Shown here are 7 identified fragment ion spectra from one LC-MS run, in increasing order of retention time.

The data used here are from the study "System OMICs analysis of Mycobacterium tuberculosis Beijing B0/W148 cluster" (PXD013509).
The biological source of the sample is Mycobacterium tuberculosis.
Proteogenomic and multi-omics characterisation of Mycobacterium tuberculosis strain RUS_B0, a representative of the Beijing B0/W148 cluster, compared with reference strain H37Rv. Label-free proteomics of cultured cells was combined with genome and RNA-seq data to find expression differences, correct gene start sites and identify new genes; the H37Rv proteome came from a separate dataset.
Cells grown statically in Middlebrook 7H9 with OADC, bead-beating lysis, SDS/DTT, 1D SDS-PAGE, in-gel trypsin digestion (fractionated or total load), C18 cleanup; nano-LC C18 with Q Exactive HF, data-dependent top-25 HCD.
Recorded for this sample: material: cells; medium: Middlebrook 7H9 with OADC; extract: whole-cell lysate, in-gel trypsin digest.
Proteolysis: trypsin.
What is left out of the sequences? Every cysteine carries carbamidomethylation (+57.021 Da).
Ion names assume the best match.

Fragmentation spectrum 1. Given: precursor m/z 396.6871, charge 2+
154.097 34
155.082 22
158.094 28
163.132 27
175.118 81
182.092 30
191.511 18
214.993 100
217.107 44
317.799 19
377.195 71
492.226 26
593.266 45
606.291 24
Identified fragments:
y1: 175.12
y3: 377.20
y4: 492.23
y5: 593.27
y1-NH3: 158.09
b2-H2O: 182.09
Candidates, best first:
#1 QATDAMR (99%)

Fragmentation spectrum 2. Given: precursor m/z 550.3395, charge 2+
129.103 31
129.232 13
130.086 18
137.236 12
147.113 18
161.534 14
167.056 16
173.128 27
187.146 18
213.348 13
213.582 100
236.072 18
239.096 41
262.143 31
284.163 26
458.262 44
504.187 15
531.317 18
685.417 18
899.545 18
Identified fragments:
y1: 147.11
y2: 262.14
y4: 458.26
y6: 685.42
y8: 899.55
y1-H2O: 129.10
y1-NH3: 130.09
b3-H2O: 284.16
a2: 173.13
Candidates, best first:
#1 VTTIKVPVDK (99%)

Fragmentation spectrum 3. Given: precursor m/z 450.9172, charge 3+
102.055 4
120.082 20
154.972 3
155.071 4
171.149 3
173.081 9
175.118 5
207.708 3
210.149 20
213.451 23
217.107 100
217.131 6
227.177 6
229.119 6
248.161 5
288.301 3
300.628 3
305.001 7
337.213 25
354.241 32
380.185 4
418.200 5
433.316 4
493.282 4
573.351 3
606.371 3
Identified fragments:
y1: 175.12
y3: 418.20
b4: 493.28
b5: 606.37
immonium E: 102.06
Candidates, best first:
#1 LHELLVEVQDR (90%)

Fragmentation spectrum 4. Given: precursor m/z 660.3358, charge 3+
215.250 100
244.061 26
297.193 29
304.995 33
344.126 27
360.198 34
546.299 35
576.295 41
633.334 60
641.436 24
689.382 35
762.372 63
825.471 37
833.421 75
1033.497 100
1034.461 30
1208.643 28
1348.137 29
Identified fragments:
y3: 360.20
y5: 546.30
y6: 633.33
y7: 762.37
b5: 576.30
b6: 689.38
b8: 833.42
b10: 1033.50
Candidates, best first:
#1 RYANAIGSAELAESSVQGR (90%)

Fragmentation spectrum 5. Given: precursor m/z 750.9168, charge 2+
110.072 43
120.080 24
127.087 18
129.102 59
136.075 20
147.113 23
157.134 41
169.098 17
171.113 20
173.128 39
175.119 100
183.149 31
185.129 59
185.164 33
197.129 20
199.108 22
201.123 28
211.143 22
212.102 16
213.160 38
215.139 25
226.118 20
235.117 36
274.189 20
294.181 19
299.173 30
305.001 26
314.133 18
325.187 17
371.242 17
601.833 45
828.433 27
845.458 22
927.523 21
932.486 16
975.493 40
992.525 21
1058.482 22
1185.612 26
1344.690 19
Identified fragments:
y1: 175.12
y7: 845.46
y8: 992.53
y10++: 601.83
b2: 185.13
b3: 299.17
y7-NH3: 828.43
y8-NH3: 975.49
a2: 157.13
internal LNP: 325.19
immonium F: 120.08
Candidates, best first:
#1 ALNPLFGTENLRR (90%)

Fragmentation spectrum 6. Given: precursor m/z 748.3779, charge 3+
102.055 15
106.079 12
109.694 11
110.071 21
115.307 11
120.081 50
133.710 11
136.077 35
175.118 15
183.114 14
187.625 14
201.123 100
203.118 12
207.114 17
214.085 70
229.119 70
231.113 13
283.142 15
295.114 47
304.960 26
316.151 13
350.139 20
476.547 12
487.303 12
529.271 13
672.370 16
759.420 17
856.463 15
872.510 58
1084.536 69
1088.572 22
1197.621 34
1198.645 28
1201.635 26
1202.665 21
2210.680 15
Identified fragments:
y1: 175.12
y5: 487.30
y7: 672.37
y8: 759.42
y9: 856.46
y13: 1084.54
y14: 1197.62
b2: 229.12
b3: 316.15
a2: 201.12
immonium E: 102.06
immonium H: 110.07
immonium F: 120.08
Candidates, best first:
#1 VESFDIFAHLGGGGPSGQAGALR (90%)

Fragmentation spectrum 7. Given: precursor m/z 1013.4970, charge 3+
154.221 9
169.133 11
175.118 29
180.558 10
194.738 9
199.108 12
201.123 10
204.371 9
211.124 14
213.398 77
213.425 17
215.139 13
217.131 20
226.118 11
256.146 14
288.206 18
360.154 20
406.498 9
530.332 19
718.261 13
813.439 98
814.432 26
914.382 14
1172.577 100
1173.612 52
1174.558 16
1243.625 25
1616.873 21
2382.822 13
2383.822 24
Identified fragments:
y1: 175.12
y2: 288.21
y4: 530.33
y7: 813.44
y10: 1172.58
y11: 1243.63
b6: 718.26
b8: 914.38
internal VT: 201.12
internal PFD: 360.15
Candidates, best first:
#1 GHDTFCPVGPWIVTDLAPFDPADLELR (90%)